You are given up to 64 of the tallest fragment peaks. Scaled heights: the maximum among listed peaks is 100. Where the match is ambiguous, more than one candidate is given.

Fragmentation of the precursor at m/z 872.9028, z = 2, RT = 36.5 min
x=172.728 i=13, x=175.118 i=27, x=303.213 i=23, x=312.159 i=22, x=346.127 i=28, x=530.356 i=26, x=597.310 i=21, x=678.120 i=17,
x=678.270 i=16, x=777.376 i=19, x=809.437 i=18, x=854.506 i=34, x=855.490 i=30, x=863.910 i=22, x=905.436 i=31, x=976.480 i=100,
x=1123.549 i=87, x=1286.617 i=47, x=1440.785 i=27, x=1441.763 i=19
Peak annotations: y1 at 175.118, y2 at 303.213, y6 at 777.376, y7 at 905.436, y8 at 976.480, y9 at 1123.549, y10 at 1286.617, b3-18 at 312.159, parent-18^2 at 863.910, int(SEE) at 346.127
Peptide: ISEEYFAQTDEEKR
Assignment confidence: firm
Modified residues: none
Chemical formula: C75H113N19O29
Matched intensity: 65%
Bonds covered: 7 of 13
Protein: High affinity cAMP-specific and IBMX-insensitive 3',5'-cyclic phosphodiesterase 8B (PDE8B, O95263)
Location: 799-812
Taxon: Homo sapiens
Residues whose order the peaks leave open: I1-E4, T9-E12

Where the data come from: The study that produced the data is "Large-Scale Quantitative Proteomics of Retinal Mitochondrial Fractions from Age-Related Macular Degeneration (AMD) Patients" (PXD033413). Source organism: Homo sapiens. Conditions of this sample: material: retinal pigment epithelium, organelle-enriched fraction; clinical group: early AMD (Minnesota Grading System stage 2). Digestion enzyme: trypsin. Note that the instrument was Orbitrap Fusion Lumos.